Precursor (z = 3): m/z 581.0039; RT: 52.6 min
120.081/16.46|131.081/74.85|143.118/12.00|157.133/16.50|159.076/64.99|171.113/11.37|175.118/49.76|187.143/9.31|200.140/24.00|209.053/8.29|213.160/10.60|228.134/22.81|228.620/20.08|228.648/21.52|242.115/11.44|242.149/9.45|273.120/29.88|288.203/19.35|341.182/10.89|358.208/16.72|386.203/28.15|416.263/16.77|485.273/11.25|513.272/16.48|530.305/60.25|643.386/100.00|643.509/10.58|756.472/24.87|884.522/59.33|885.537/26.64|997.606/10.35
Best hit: SANLVASTLGAILNQLR, 99%
Error: +0.3 ppm | Share of listed intensity explained: 82% | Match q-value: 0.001 | Precursor neutral mass: 1739.990 Da | Residues the ladder does not order: S1-A2, A6-T8, G10-A11
Peak annotations: y5 643.386, a2 131.081, b2 159.076, y4 530.305, y8 884.522, y1 175.118, b3 273.120, b4 386.203, y6 756.472, internal NL-CO 200.140, internal NL 228.134, y2 288.203, y3 416.263, a4 358.208, y4-NH3 513.272, internal VA-CO 143.118, internal VA 171.113, b5 485.273, internal LV 213.160, y9 997.606, internal QL 242.149

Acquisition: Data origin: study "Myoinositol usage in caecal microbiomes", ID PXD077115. Sample species: Gallus gallus. Experimental condition: material: enrichment culture cell pellet from caecal digesta; treatment: 13C-labelled myo-inositol, 1 mM; dose: 1 mM; time: 8 hour incubation; medium: anaerobic minimal medium, 39 °C. Digestion enzyme: trypsin. The mass spectrometer used was Q Exactive HF, with HCD as the fragmentation method.